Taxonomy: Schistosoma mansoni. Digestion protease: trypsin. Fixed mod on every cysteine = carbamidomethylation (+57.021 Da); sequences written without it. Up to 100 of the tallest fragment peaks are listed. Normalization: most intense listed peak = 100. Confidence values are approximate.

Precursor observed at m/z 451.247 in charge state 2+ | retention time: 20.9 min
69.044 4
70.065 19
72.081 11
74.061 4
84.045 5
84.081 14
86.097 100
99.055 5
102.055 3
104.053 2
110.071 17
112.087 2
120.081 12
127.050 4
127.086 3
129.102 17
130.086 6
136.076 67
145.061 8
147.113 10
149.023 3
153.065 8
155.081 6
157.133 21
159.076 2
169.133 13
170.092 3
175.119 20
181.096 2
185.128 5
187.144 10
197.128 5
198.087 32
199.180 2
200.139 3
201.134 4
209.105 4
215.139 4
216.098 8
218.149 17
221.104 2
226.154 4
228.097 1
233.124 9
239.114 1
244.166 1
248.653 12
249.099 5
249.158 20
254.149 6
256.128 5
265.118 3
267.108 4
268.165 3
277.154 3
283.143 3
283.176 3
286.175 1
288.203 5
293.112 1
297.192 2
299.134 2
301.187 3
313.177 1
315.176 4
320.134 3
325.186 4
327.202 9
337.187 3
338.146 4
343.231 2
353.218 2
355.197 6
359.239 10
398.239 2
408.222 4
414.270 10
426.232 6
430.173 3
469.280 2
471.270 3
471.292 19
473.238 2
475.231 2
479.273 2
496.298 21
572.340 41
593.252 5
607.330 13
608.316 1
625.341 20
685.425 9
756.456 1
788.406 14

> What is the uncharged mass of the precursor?
In daltons, 900.479, from (m/z − 1.00728) × 2.

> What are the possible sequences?
  LYEHALR (prob. 99%)

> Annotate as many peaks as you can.
y1 at 175.119; y2 at 288.203; y3 at 359.239; y4 at 496.298; y4 2+ at 248.653; y5 at 625.341; y5 2+ at 313.177; y6 at 788.406; b2 at 277.154; y4-NH3 at 479.273; y5-H2O at 607.330; y5-NH3 at 608.316; a2 at 249.158; int(AL-CO) at 157.133; int(AL) at 185.128; int(HA) at 209.105; int(EH-CO) at 239.114; int(EH-H2O) at 249.099; int(YE-CO) at 265.118; int(EH) at 267.108; int(YE) at 293.112; int(EHA-H2O) at 320.134; int(EHA) at 338.146; int(YEH) at 430.173; immonium E-H2O at 84.045; immonium L/I at 86.097; immonium E at 102.055; immonium H at 110.071; immonium R-NH3 at 112.087; immonium Y at 136.076
Likely also present: GSAITGPVAK, charge 2, m/z 450.76; its peaks: b2 at 145.061; y1 at 147.113; b3 at 216.098; y2 at 218.149; y4 at 414.270; y5 at 471.292; y6 at 572.340; y7 at 685.425; y8 at 756.456